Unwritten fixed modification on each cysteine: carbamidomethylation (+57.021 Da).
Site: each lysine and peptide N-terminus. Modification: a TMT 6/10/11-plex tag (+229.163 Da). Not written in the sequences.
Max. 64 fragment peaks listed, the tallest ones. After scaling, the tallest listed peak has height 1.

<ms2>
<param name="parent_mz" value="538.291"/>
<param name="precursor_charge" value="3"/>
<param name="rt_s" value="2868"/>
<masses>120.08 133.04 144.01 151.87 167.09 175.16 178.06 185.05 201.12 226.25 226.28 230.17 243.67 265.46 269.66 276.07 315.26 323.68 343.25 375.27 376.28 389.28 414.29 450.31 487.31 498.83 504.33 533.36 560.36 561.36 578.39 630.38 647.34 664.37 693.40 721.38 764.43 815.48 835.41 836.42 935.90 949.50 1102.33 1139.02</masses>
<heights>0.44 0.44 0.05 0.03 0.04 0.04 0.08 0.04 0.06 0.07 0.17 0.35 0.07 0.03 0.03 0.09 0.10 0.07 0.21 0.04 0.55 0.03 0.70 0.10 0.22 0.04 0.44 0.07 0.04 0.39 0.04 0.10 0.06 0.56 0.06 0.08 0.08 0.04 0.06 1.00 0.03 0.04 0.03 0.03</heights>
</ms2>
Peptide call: LAFCDICQK
Confidence: almost certain, 99%
Other candidates: n/a
Calculated mass: 1611.8519 Da
Intensity explained: 79%
Bond coverage: 8 of 8
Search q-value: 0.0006
From protein: RAF proto-oncogene serine/threonine-protein kinase (RAF1, P04049)
Taxon: Homo sapiens
Order not fixed by the main ion series: none
Fragment ions:
mz,ion
120.08,immonium F
133.04,immonium C(cam)
230.17,intact tag
276.07,int. CD
315.26,a1
343.25,b1
376.28,y1
414.29,b2
487.31,y2-NH3
504.33,y2
533.36,a3
561.36,b3
647.34,y3-NH3
664.37,y3
721.38,b4
836.42,b5
949.50,b6

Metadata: Sample from Homo sapiens. Sample conditions: strain: SaOS-2; material: osteosarcoma cells; tmt mix: MST4 overexpression and empty vector control, three replicates each. Digested with trypsin. Fragmentation: HCD; instrument: Orbitrap Fusion.